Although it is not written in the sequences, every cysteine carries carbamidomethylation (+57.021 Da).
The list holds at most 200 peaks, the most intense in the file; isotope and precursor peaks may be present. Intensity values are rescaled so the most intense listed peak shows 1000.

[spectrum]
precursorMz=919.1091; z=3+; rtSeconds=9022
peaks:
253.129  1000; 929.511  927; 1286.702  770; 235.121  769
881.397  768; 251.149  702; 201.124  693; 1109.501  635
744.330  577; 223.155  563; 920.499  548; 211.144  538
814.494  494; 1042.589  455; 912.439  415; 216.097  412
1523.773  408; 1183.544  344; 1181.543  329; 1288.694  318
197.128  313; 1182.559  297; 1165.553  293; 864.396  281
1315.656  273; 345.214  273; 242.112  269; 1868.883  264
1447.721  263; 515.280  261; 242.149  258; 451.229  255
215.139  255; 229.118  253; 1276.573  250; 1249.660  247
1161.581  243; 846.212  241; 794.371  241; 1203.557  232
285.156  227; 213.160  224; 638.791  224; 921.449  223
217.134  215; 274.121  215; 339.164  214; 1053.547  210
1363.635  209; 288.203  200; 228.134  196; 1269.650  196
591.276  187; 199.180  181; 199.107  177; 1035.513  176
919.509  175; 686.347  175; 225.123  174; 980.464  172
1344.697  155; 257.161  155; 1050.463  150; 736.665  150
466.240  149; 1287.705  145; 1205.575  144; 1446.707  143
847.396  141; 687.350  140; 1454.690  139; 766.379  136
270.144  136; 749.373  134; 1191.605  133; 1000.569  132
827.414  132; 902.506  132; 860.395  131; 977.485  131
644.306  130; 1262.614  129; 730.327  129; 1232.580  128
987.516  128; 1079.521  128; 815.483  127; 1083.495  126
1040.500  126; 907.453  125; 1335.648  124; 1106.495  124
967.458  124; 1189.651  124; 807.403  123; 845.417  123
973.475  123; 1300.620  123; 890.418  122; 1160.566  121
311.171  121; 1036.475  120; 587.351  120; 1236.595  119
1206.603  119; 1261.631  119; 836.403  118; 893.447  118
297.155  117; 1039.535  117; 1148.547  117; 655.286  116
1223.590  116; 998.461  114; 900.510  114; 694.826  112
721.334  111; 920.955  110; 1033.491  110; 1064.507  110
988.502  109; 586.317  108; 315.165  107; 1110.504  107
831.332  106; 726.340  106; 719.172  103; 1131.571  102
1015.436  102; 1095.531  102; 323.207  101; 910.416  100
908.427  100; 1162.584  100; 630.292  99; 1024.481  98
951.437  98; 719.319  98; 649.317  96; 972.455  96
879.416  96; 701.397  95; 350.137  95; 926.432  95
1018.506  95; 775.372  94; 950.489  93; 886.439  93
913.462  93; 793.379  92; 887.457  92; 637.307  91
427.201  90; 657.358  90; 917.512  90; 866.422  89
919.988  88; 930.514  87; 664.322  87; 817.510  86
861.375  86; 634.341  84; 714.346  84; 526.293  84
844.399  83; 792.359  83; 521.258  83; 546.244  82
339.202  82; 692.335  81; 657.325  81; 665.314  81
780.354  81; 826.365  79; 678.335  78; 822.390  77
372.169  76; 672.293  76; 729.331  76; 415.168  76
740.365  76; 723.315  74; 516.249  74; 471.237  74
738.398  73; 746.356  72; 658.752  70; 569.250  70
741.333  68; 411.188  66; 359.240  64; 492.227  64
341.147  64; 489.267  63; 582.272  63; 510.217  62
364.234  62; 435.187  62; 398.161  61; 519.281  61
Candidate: HLSEYNHVEAECPFIDLNGLLER, secure
Modified residues: only the fixed ones
Molecular formula: C121H183N33O39S
Theoretical neutral mass: 2754.3072 Da
Explained intensity: 22%
Cleavages seen: 14 of 22
Source protein: Asparagine--tRNA ligase, cytoplasmic (G4LWW1)
Organism: Schistosoma mansoni
Measured neutral mass: 2754.305 Da
Order not shown by the fragments: H1-L2, S3-Y5, A10-E11, G19-R23
Explained peaks:
mz,ion
929.511,y8+
1286.702,y11+
881.397,b7+
251.149,b2+
1109.501,b9+
744.330,b6+
223.155,a2+
814.494,y7+
1042.589,y9+
285.156,int LNG
980.464,b8+
1287.705,y11+ M+1
1189.651,y10+
1300.620,y22-H2O++
587.351,y5+
655.286,b11++
586.317,y10-H2O++
1110.504,b9+ M+1
630.292,b5+
879.416,y15-H2O++
701.397,y6+
930.514,y8+ M+1
546.244,b9-H2O++
489.267,int FIDL

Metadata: The analysed material came from Schistosoma mansoni. Sample conditions: material: male head; time: adult, 45 days after mouse infection; sex: male. The proteins had been digested by trypsin.